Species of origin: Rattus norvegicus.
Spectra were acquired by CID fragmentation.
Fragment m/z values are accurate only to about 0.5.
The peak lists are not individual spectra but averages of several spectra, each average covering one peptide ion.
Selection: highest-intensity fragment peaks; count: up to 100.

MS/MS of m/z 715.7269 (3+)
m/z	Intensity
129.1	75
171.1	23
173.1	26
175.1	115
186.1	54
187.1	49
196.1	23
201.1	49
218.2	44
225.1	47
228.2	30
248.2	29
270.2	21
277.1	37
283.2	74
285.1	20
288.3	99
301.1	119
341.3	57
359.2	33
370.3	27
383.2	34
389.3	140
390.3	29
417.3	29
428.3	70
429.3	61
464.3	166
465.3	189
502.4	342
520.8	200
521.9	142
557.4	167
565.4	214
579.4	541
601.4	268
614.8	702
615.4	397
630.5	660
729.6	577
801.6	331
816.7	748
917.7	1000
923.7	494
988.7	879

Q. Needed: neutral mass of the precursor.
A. From (m/z − 1.00728) × 3 we get 2144.159 Da.

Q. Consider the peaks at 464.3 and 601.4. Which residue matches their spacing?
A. Here the gap is 137.1, a match for histidine (H) with its residue mass of 137.1.

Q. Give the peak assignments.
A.
175.1 y1
288.3 y2
389.3 y3
502.4 y4
630.5 y5
729.6 y6
816.7 y7
917.7 y8
988.7 y9
173.1 b2
464.3 b4
601.4 b5
801.6 b7
465.3 b8^2+
579.4 b10^2+
614.8 b11^2+
283.2 b3-H2O
520.8 b9-H2O^2+
301.1 b3 or b5^2+
390.3 y3 M+1

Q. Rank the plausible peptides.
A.
1) DGKYHSIKEVATSVQLTLR (prob. 0.99)